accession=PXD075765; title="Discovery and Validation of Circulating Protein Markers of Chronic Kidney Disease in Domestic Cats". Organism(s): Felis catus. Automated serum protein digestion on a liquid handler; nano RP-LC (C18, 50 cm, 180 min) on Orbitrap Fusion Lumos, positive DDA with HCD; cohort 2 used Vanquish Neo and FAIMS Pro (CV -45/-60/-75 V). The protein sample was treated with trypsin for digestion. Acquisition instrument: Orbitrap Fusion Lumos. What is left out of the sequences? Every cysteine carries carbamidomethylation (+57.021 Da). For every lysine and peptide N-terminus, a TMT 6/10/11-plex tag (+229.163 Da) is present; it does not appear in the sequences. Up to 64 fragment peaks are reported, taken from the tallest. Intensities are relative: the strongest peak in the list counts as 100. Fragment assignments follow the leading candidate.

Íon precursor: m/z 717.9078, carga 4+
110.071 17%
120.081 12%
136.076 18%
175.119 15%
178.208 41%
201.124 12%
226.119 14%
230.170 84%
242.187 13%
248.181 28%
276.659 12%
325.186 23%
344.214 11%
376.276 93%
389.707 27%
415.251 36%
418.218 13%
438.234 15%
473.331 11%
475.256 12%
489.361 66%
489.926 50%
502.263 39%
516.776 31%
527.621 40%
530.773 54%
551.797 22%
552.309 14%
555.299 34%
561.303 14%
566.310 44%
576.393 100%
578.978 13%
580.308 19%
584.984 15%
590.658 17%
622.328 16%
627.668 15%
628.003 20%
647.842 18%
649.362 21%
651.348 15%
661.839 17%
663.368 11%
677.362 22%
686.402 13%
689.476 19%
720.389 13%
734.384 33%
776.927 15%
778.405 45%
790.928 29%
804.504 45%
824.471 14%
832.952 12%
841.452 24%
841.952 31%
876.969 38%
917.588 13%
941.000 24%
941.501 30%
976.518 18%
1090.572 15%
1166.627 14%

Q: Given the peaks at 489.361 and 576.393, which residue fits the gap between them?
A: The gap is 87.032, which matches serine (S), residue mass 87.032.

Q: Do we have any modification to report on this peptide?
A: No, there is none to report.

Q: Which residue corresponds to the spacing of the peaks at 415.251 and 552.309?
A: The gap is 137.058, which matches histidine (H), residue mass 137.059.

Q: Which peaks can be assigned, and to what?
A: 376.276 is y1 +K, 489.361 is y2 +L, 576.393 is y3 +S, 689.476 is y4 +L, 804.504 is y5 +D, 917.588 is y6 +L, 344.214 is b1 +N, 415.251 is b2 +A, 552.309 is b3 +H, 276.659 is b3^2+, 677.362 is b8^2+, 734.384 is b9^2+ +N, 489.926 is b9^3+, 790.928 is b10^2+ +L, 527.621 is b10^3+, 841.452 is b11^2+ +T, 561.303 is b11^3+, 876.969 is b12^2+ +A, 584.984 is b12^3+, 941.000 is b13^2+ +Q, 627.668 is b13^3+, 976.518 is b14^2+ +A, 651.348 is b14^3+, 1090.572 is b16^2+ +LD, 201.124 is int(LS), 110.071 is imm(H), 230.170 is intact tag, 628.003 is b13^3+ 13C, 841.952 is b11^2+ 13C, 941.501 is b13^2+ 13C

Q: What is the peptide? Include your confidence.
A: NAHGEEKENLTAQALDLSLK, 99%

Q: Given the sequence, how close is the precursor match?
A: Calculated m/z 717.9063 implies an error of +2.1 ppm.

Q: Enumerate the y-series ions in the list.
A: y1, y2, y3, y4, y5 and y6.